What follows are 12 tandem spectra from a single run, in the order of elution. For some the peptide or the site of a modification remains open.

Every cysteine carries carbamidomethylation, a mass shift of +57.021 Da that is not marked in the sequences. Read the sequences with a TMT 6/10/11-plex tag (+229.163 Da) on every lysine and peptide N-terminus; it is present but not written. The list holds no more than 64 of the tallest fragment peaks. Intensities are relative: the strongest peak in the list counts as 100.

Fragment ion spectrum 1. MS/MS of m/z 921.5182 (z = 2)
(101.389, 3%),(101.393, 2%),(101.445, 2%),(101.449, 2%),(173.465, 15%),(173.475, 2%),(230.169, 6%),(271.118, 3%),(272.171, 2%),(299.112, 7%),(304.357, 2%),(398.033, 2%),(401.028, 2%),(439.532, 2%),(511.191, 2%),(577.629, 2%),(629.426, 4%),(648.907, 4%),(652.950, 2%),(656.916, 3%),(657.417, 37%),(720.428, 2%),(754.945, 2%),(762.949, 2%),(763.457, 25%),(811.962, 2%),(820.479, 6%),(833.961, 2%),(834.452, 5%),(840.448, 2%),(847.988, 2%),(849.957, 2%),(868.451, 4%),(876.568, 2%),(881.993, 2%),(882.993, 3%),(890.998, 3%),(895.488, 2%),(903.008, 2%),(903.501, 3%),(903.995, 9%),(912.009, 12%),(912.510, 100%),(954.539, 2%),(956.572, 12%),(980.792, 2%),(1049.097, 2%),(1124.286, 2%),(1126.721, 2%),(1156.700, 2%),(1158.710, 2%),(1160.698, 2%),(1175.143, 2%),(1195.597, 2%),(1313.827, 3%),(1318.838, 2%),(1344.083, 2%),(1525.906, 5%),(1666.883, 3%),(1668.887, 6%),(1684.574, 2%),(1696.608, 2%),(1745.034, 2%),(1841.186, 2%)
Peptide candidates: not identified

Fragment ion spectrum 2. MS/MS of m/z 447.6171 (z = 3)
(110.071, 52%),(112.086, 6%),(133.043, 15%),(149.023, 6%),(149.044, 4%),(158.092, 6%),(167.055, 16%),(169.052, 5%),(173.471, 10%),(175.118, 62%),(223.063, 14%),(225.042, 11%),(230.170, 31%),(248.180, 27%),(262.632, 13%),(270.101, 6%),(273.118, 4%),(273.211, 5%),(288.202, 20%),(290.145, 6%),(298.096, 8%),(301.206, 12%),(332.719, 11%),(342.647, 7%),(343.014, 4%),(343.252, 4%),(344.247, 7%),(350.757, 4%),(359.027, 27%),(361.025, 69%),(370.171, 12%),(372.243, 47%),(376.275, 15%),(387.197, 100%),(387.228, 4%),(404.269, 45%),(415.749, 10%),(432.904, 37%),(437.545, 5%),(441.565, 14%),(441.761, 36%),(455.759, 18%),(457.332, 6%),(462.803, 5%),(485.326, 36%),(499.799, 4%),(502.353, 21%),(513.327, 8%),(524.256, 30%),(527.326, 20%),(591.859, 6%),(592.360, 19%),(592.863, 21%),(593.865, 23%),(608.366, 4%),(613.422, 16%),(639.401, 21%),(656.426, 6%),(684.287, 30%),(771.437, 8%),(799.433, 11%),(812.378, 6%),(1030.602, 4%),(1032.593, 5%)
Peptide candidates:
1) IKHSELR, 0.70
2) something unlisted, 0.30
What each peak is: {"y1": 175.118, "y2": 288.202, "y6++": 499.799, "b1": 343.252, "b2++": 350.757, "b4++": 462.803, "b5++": 527.326, "y1-NH3": 158.092, "immonium H": 110.071, "immonium R-NH3": 112.086, "cleaved tag": 230.170}

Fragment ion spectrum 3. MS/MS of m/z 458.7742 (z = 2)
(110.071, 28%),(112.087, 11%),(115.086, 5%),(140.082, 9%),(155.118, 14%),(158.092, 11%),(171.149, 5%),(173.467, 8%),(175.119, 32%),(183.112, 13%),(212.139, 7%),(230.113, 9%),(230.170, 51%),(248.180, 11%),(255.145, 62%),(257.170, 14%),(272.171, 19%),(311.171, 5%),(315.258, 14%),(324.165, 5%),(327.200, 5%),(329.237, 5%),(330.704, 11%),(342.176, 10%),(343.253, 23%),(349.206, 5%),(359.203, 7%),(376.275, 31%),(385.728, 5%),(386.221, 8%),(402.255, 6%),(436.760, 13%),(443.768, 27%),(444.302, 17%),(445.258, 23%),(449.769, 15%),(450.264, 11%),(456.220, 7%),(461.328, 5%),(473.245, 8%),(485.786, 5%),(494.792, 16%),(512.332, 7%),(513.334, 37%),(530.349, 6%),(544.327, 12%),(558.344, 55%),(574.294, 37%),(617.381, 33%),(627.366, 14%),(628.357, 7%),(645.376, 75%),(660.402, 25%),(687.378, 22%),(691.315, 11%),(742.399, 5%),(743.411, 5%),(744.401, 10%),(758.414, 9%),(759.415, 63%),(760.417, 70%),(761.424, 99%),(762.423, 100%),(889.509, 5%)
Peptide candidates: unidentified

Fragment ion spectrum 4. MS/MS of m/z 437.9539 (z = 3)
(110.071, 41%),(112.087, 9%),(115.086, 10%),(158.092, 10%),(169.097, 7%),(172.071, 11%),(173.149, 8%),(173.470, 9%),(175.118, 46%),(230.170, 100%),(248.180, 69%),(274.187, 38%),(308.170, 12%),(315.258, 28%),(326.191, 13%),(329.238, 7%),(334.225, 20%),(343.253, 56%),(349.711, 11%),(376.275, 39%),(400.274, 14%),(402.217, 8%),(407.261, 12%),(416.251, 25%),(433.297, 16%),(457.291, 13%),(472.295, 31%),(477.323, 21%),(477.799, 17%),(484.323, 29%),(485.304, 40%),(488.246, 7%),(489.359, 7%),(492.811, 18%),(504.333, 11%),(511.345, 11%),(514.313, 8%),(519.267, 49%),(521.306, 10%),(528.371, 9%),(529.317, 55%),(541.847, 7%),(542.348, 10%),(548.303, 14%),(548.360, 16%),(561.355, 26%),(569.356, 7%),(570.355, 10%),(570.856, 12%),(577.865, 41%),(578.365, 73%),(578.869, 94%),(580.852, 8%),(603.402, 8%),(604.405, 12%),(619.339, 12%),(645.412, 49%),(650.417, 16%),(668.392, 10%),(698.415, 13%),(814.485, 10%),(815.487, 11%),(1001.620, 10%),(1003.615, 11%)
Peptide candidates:
1) IPARPATK, 0.95
Error: -3.1 ppm; Intensity explained: 28%; Protein's organism: Chaetomium thermophilum
What each peak is: {"y1": 376.275, "y2": 477.323, "y3": 548.360, "y4": 645.412, "y7++": 485.304, "b1": 343.253, "b3": 511.345, "b4++": 334.225, "b4-NH3": 650.417, "a1": 315.258, "immonium R-NH3": 112.087, "cleaved tag": 230.170}

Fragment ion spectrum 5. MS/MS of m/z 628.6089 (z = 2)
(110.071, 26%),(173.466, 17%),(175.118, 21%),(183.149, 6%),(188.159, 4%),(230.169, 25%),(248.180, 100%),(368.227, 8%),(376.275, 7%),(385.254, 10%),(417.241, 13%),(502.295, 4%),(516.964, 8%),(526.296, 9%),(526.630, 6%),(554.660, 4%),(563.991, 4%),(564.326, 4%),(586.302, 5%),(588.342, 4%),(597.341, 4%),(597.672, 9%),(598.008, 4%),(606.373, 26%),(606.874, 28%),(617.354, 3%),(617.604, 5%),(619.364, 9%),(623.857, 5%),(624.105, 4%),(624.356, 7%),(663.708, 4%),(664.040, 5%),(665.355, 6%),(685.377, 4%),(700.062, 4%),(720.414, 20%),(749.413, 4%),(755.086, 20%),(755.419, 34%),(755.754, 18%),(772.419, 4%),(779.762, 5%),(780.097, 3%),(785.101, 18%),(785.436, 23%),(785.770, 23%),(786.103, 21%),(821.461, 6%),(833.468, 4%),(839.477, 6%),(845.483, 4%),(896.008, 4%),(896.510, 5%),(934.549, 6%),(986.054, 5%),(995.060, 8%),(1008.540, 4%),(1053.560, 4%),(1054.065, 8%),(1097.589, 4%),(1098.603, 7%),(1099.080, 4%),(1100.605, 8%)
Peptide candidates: no peptide assigned

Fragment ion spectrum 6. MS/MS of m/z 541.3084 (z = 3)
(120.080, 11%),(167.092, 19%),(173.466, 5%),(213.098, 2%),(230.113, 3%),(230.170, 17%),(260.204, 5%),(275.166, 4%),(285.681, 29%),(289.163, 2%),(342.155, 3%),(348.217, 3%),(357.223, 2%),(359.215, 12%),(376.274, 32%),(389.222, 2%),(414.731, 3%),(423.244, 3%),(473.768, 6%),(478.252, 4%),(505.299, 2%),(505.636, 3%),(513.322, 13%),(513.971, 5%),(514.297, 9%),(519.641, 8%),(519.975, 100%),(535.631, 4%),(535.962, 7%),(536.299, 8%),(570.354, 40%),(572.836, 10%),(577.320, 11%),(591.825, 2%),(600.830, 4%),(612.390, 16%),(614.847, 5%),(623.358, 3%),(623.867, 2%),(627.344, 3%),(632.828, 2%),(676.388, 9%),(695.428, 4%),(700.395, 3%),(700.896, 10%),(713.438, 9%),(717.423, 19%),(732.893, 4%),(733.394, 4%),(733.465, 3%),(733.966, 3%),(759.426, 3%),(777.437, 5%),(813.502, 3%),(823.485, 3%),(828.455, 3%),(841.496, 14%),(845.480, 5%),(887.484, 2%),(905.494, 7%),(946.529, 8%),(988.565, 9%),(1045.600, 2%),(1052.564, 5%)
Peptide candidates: no peptide assigned

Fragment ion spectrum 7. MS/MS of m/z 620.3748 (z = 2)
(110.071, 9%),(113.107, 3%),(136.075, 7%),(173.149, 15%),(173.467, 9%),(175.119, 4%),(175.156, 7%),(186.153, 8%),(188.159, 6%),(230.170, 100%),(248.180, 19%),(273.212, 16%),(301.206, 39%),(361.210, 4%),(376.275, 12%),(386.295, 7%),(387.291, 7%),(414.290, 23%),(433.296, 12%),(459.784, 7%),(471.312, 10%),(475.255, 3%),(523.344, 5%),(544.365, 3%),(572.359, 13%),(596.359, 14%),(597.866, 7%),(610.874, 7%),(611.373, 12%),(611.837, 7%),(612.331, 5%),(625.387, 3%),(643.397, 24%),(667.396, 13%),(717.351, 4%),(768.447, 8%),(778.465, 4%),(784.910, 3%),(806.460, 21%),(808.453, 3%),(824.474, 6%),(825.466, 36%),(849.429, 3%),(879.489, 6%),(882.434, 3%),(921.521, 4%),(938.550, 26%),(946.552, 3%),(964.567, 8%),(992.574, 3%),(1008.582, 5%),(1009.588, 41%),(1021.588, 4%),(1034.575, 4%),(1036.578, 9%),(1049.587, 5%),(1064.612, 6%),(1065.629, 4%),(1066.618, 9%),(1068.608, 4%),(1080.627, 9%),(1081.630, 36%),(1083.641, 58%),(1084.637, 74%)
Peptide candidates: no reliable match

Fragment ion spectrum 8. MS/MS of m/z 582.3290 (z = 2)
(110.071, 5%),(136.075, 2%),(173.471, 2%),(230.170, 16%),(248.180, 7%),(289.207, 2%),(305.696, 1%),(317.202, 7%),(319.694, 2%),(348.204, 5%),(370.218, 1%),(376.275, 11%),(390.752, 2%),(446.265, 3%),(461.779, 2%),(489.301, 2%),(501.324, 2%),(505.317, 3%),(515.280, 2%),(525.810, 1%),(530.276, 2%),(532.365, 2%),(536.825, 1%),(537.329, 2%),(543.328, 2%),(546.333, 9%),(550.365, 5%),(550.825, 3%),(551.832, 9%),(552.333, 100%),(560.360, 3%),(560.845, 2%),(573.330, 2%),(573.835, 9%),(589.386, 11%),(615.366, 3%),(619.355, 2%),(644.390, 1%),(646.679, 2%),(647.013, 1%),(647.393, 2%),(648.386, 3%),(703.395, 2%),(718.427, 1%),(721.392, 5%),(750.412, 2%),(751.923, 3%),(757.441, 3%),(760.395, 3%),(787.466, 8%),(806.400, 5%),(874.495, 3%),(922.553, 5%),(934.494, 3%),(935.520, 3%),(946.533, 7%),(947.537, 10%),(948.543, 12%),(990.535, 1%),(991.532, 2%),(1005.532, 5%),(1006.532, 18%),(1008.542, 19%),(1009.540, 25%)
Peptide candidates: not identified

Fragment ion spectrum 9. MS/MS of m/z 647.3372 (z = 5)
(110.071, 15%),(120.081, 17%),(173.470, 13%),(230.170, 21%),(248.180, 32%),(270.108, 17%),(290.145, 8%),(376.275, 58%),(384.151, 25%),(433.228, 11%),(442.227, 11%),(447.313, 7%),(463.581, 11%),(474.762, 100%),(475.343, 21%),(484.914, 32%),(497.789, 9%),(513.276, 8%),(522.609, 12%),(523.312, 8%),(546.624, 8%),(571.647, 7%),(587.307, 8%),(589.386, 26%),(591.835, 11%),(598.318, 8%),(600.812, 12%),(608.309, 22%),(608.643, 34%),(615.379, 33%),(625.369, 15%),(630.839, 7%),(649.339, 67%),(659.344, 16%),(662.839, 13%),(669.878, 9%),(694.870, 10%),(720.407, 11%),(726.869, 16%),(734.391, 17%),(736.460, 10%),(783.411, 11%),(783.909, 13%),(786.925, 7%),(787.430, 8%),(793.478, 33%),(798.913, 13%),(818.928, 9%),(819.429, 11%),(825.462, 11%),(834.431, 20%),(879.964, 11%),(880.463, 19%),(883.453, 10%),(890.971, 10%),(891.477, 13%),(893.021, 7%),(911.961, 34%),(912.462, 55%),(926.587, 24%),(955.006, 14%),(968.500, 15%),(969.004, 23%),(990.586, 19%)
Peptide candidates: unknown

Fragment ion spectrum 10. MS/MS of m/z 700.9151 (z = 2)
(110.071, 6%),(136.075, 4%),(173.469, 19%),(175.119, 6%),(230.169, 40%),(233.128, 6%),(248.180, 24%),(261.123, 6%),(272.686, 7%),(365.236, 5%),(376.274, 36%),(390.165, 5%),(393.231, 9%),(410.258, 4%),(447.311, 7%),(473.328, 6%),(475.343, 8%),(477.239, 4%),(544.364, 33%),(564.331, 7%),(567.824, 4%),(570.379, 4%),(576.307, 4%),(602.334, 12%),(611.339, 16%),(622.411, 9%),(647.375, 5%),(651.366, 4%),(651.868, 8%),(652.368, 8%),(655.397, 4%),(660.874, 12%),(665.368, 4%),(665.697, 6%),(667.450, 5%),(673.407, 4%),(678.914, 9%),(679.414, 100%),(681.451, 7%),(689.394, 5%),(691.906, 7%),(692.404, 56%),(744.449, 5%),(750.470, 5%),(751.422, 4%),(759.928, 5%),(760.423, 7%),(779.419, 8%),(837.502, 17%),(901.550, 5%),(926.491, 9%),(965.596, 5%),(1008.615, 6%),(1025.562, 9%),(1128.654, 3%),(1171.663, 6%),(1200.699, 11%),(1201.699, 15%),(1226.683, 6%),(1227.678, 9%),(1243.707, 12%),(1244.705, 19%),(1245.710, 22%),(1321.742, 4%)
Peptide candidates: no confident match

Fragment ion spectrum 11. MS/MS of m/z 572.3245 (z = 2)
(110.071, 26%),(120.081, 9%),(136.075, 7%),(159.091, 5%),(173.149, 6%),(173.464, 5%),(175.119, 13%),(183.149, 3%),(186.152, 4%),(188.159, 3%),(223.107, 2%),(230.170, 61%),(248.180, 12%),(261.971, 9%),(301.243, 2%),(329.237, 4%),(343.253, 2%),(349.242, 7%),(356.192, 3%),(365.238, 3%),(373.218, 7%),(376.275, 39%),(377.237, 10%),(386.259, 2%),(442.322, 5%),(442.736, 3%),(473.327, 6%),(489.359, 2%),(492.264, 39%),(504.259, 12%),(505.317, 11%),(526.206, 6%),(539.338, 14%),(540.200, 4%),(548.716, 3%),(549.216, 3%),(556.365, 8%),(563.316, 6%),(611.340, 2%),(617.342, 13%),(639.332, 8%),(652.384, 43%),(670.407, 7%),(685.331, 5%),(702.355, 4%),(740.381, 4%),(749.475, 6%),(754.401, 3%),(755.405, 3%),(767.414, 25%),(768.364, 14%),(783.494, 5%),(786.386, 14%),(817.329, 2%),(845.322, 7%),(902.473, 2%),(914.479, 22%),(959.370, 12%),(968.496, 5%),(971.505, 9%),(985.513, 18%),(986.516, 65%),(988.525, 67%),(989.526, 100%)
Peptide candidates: no peptide assigned

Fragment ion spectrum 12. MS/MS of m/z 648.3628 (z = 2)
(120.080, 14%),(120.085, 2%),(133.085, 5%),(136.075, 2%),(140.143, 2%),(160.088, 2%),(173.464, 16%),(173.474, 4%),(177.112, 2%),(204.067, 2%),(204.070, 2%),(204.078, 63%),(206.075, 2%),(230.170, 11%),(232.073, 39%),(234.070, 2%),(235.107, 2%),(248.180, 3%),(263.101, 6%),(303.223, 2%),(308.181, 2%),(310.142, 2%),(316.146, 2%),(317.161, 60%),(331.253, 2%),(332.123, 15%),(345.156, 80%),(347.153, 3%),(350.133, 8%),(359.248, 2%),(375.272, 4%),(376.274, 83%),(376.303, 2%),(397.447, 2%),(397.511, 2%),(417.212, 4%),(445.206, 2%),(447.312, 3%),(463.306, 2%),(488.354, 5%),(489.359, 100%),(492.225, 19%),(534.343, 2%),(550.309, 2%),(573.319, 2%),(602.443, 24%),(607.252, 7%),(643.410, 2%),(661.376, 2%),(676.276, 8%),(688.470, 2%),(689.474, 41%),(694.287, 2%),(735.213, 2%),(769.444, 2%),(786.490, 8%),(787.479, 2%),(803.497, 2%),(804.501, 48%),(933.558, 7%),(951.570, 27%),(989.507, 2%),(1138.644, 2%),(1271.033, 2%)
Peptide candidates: unidentified

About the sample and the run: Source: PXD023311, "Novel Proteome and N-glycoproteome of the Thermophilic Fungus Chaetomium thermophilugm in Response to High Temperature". Sample organism: Thermochaetoides thermophila. Experimental condition: strain: CGMCC 3.17990; material: mycelium; medium: CCM medium; time: 3 days growth; temperature: 30, 50 and 55 °C mixed in one TMT set; fraction: 18. Digested with trypsin. Acquired on Q Exactive Plus with HCD.